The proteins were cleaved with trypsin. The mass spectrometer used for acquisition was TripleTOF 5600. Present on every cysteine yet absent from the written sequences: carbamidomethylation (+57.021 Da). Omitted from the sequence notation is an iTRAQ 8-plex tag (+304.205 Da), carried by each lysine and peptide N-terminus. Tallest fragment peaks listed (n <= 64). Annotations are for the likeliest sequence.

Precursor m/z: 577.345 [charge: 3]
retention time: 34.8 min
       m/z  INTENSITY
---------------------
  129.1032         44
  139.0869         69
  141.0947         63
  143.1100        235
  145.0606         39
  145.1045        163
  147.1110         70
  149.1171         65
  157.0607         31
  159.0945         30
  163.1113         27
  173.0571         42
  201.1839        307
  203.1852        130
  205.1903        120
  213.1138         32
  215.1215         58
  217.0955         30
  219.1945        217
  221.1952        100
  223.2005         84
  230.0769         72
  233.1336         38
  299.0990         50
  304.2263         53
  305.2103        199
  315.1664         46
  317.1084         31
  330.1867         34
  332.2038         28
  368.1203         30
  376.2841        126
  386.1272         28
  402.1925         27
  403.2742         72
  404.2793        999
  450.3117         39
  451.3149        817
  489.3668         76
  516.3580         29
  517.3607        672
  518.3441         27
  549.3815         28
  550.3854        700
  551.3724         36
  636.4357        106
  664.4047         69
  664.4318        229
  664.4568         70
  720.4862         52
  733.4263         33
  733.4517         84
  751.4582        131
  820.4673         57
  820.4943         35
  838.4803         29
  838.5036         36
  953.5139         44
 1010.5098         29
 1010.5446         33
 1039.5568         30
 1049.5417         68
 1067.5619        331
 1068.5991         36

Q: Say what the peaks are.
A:
y1 451.31
y2 550.39
y4 720.49
b1 404.28
b6 1010.54
b7 1067.56
b7-H2O 1049.54
a1 376.28
internal NVT 315.17
tag ion 305.21

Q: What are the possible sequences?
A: VYENVTGLVK (0.95)

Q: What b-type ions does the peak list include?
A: b1, b6 and b7.

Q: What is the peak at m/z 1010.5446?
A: m/z 1010.5446 = b6; the first 6 residues (VYENVT), charge 1+.

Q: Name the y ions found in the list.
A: y1, y2 and y4.